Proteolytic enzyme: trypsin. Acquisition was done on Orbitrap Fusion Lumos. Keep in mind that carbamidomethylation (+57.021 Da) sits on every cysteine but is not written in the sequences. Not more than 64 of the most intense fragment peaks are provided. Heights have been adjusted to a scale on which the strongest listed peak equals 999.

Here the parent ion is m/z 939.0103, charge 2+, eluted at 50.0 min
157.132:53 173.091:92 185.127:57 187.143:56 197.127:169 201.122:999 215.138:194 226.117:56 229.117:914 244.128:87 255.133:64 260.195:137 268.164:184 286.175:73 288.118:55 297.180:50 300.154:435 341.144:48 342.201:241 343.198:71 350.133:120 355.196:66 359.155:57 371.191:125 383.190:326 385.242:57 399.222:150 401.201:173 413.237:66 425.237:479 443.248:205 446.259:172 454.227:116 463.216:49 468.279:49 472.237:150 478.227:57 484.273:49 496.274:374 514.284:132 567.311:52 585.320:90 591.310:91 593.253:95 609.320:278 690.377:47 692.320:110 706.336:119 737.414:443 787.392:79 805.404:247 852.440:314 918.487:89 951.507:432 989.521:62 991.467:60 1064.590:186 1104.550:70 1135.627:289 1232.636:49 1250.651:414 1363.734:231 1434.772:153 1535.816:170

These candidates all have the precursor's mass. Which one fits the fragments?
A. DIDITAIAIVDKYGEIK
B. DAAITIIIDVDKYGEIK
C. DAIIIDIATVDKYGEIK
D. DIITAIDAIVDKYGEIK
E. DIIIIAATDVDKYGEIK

Answer D: DIITAIDAIVDKYGEIK. The b and y ion matches total 9 for A, 9 for B, 8 for C, 16 for D and 9 for E.

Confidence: 99%
Fragment annotation:
157.13,int. AI-CO
173.09,int. TA
185.13,int. AI
187.14,int. IT-CO
197.13,int. IT-H2O
201.12,a2
215.14,int. IT
229.12,b2
244.13,int. DK
260.20,y2
268.16,int. ITA-H2O
286.18,int. ITA
300.15,int. AID
342.20,b3
343.20,int. VDK
350.13,int. YGE
371.19,int. AIDA
399.22,int. DAIV
401.20,int. TAID
413.24,int. IDAI
425.24,b4-H2O
443.25,b4
446.26,y4
463.22,int. YGEI
478.23,int. KYGE
496.27,b5-H2O
514.28,b5
591.31,y5-H2O
609.32,y5
737.41,y6
852.44,y7
951.51,y8
1064.59,y9
1135.63,y10
1232.64,y11-H2O
1250.65,y11
1363.73,y12
1434.77,y13
1535.82,y14